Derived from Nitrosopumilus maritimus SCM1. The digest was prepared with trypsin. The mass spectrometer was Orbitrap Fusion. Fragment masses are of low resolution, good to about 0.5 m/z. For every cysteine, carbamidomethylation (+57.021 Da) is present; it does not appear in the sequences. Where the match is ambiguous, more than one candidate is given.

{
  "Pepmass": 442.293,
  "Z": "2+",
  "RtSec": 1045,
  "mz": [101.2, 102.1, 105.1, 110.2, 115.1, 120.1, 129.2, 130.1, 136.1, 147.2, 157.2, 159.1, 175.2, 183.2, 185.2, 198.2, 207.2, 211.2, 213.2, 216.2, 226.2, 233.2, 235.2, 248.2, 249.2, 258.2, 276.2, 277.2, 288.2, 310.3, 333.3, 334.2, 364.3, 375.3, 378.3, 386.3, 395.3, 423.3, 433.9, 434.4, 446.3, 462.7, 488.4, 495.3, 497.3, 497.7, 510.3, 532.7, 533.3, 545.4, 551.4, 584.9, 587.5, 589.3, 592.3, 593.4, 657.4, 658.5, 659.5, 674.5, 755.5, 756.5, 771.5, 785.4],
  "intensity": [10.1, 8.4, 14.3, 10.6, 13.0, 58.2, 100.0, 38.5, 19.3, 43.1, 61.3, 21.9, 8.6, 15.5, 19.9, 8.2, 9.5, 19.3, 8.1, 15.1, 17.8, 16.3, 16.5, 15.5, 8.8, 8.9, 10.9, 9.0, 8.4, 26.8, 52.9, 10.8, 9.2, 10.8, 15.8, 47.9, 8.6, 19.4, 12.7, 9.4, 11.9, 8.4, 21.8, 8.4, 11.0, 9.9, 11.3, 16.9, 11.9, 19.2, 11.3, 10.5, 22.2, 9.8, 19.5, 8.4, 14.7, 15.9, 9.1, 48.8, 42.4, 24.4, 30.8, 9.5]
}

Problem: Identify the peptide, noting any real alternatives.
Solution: {"KPIVIWK": "99%"}

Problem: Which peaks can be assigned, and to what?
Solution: 147.2 is y1, 333.3 is y2, 446.3 is y3, 545.4 is y4, 658.5 is y5, 755.5 is y6, 378.3 is y6^2, 226.2 is b2, 551.4 is b5, 129.2 is y1-H2O, 101.2 is a1, 198.2 is a2, 159.1 is imm W, 659.5 is y5 13C, 756.5 is y6 13C

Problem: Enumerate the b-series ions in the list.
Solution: b2 and b5.

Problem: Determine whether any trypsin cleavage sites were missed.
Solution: Missed sites: 0.